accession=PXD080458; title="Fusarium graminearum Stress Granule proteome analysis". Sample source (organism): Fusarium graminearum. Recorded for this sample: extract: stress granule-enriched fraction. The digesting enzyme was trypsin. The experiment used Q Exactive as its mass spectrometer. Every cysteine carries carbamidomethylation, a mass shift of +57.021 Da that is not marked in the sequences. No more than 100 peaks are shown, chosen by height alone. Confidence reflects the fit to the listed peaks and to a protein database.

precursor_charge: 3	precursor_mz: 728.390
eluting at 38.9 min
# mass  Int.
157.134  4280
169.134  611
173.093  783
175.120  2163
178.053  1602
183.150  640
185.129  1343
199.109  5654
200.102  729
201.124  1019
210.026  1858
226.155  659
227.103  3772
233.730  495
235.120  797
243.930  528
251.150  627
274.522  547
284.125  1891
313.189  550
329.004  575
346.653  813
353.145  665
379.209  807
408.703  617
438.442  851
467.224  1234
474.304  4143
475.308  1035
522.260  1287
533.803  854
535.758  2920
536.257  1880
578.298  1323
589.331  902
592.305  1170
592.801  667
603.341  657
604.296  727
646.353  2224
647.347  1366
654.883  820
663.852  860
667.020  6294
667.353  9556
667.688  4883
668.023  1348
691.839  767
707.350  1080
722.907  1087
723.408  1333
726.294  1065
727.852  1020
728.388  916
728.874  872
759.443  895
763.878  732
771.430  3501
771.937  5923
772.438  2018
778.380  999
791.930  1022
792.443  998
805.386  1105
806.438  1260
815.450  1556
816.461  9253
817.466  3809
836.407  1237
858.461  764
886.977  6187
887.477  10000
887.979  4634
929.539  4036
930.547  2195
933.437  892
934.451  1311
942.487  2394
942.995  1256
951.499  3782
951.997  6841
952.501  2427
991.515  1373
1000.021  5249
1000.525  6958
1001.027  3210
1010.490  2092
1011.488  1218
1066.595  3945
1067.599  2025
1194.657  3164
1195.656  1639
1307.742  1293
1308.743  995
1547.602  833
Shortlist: {"ALPEGSSPHLQHLGLGDTVVR": 0.99}
Mods: none
Bond coverage: 16 of 20
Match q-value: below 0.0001
Neutral mass: 2182.148 Da
Labelled peaks: 157.134 is a2; 175.120 is y1; 185.129 is b2; 199.109 is PE-CO internal; 201.124 is TV internal; 227.103 is PE internal; 235.120 is PH internal; 251.150 is HL internal; 284.125 is PEG internal; 379.209 is HLQ internal; 474.304 is y4; 475.308 is y4 isotope; 533.803 is y10^2+; 589.331 is y5; 646.353 is y6; 667.020 is y19^3+; 667.353 is y19^3+ isotope; 667.688 is y19^3+ 2nd isotope; 668.023 is y19^3+ 3rd isotope; 722.907 is y13^2+; 723.408 is y13^2+ isotope; 728.388 is precursor^3+; 759.443 is y7; 771.430 is y14^2+; 771.937 is y14^2+ isotope; 772.438 is y14^2+ 2nd isotope; 806.438 is y15-NH3^2+; 816.461 is y8; 817.466 is y8 isotope; 858.461 is y16^2+; 886.977 is y17^2+; 887.477 is y17^2+ isotope; 887.979 is y17^2+ 2nd isotope; 929.539 is y9; 930.547 is y9 isotope; 942.487 is y18-H2O^2+; 942.995 is y18-H2O^2+ isotope; 951.499 is y18^2+; 951.997 is y18^2+ isotope; 952.501 is y18^2+ 2nd isotope; 991.515 is y19-NH3^2+; 1000.021 is y19^2+; 1000.525 is y19^2+ isotope; 1001.027 is y19^2+ 2nd isotope; 1066.595 is y10; 1067.599 is y10 isotope; 1194.657 is y11; 1195.656 is y11 isotope; 1307.742 is y12; 1308.743 is y12 isotope